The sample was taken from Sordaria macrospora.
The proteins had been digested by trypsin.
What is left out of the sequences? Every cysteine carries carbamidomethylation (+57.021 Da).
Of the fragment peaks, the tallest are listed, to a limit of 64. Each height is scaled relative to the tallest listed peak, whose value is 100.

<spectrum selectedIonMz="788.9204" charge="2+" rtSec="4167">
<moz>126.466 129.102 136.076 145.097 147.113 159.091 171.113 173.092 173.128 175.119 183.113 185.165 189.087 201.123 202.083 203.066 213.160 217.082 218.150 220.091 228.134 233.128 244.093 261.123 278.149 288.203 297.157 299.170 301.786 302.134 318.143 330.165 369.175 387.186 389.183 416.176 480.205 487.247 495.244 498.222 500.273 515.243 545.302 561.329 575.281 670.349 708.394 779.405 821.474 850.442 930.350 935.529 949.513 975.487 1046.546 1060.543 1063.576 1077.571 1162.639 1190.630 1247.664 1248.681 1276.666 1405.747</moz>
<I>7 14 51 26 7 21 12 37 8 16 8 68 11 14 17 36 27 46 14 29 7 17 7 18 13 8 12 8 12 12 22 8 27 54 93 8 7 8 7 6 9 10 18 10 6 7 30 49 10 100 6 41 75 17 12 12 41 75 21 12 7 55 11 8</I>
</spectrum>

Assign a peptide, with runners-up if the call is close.
* SEIGIQVASFGAELR: confident

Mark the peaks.
175.119 = y1; 288.203 = y2; 545.302 = y5; 779.405 = y7; 850.442 = y8; 949.513 = y9; 1077.571 = y10; 1247.664 = y12; 217.082 = b2; 330.165 = b3; 387.186 = b4; 500.273 = b5; 1060.543 = y10-NH3; 369.175 = b4-H2O; 189.087 = a2; 299.170 = int GIQ

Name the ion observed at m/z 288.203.
Ion y2 is the peak at m/z 288.203: the last 2 residues (LR), charge 1+.

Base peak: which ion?
At m/z 850.442: y8, corresponding to the last 8 residues (ASFGAELR), charge 1+.

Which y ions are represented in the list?
y1, y2, y5, y7, y8, y9, y10 and y12.